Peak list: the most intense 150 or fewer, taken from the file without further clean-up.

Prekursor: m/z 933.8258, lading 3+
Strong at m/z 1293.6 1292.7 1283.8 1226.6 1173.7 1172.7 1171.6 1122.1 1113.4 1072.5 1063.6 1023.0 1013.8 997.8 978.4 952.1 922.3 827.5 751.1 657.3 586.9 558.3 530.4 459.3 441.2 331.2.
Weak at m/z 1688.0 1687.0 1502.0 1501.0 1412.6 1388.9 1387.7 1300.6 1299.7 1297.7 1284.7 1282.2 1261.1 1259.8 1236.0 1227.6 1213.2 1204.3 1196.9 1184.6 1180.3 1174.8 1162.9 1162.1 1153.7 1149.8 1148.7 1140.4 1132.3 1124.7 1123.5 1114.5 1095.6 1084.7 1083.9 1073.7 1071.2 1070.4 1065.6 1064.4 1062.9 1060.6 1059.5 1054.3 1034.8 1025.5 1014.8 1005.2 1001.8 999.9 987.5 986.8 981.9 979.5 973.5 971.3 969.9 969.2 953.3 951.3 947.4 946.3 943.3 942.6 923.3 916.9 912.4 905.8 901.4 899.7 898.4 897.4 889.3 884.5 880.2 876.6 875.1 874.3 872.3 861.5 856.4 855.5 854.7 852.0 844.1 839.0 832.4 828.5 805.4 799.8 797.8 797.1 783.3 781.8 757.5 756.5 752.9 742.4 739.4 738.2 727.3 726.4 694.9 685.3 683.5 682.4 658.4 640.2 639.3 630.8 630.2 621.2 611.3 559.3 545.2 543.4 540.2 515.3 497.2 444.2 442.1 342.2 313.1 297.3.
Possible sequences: {"(+229.16)-DVTGTENLISQLDANTAAVVVQNPT": 0.99}
Mods: a TMT 6/10/11-plex tag on the N-terminus
Elemental formula: C116[13C]4H200N31[15N]O44
Theoretical neutral mass: 2798.4501 Da
Explained intensity: 48%
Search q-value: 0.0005
Observed mass: 2798.456 Da
Peptide ends: one end was not made by the enzyme
Fragment matches: y3-H2O (313.1); y3 (331.2); y4-H2O (441.2); y4-H2O isotope (442.1); b2 (444.2); y4 (459.3); b8^2+ (530.4); y5 (558.3); y5 isotope (559.3); b9^2+ (586.9); y6-H2O (639.3); y6 (657.3); y6 isotope (658.4); b12^2+ (751.1); y7 (756.5); y7 isotope (757.5); y8 (827.5); y8 isotope (828.5); b6 (832.4); y9 (898.4); b17-H2O^2+ (978.4); b17^2+ (987.5); b18-H2O^2+ (1013.8); b18^2+ (1023.0); b8 (1059.5); b19^2+ (1072.5); y11-H2O (1095.6); b20^2+ (1122.1); b21^2+ (1171.6); y12 (1184.6); b22-H2O^2+ or b22-NH3^2+ (1226.6); y13 (1299.7); y13 isotope (1300.6); b11 (1387.7); b11 isotope (1388.9)

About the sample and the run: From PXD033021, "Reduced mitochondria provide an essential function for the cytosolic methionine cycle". Source species: Paratrimastix pyriformis. Sample conditions: material: cells; tmt channels: differential centrifugation subcellular fractions (LOPIT). Digestion: trypsin. Instrument used: Orbitrap Fusion. Fragmentation used: CID. Fragment tolerance: 0.5 m/z.